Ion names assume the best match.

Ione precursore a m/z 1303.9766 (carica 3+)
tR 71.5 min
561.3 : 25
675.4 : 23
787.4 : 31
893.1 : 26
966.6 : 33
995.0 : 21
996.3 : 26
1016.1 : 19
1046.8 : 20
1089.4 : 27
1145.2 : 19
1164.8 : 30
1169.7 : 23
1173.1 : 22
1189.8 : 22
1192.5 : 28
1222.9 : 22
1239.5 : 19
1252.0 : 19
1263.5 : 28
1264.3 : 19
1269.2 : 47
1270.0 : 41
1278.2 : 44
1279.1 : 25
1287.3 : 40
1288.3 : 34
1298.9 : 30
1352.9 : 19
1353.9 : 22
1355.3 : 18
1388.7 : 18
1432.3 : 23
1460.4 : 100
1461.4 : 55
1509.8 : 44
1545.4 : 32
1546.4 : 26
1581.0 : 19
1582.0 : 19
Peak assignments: y5 (561.3); y7 +LL (787.4); y10 +FEE (1192.5); b16(2+) (893.1); b17(2+) +F (966.6); b18(2+) +V (1016.1); b22(2+) (1239.5); y20-H2O(2+) (1169.7)
Suggested sequence: KIELAVFHDAPIGYDDFVANC(+57.02)TIQFEELLQNGSR, probability 0.60 or other, probability 0.40

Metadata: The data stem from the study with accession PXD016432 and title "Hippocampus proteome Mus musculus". Organism(s): Mus musculus. Digest: trypsin. Run on Orbitrap Fusion ETD, fragmented with HCD. Low-resolution MS/MS; allow 0.5 m/z on fragment masses.